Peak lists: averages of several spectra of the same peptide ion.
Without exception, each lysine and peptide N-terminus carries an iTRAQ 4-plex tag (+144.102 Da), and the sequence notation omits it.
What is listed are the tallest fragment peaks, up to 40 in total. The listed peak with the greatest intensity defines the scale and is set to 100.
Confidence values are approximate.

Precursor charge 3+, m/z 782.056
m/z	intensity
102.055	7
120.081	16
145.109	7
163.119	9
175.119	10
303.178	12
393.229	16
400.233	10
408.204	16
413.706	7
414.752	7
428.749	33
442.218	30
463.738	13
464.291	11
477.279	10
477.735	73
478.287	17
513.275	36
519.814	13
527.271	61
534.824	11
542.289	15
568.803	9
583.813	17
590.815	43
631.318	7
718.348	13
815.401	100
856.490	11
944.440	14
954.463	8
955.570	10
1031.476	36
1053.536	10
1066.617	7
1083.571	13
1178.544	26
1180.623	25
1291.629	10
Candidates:
- KNS[Phospho]GAGAVLFSEPSAQEQR (0.99)
Explained intensity: 71%; Bonds covered: 12 of 18; Organism: Mus musculus
Fragment matches: [(175.119, "y1"), (303.178, "y2"), (631.318, "y5"), (718.348, "y6"), (815.401, "y7"), (408.204, "y7^2"), (944.440, "y8"), (1031.476, "y9"), (1178.544, "y10"), (1291.629, "y11"), (413.706, "b5^2"), (442.218, "b6^2"), (954.463, "b7"), (477.735, "b7^2"), (1053.536, "b8"), (527.271, "b8^2"), (583.813, "b9^2"), (393.229, "b6-98^2"), (856.490, "b7-98"), (428.749, "b7-98^2"), (478.287, "b8-98^2"), (534.824, "b9-98^2"), (102.055, "E immonium"), (120.081, "F immonium"), (145.109, "cleaved tag")]

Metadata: Taxonomy: Mus musculus. Fragmentation was done with HCD.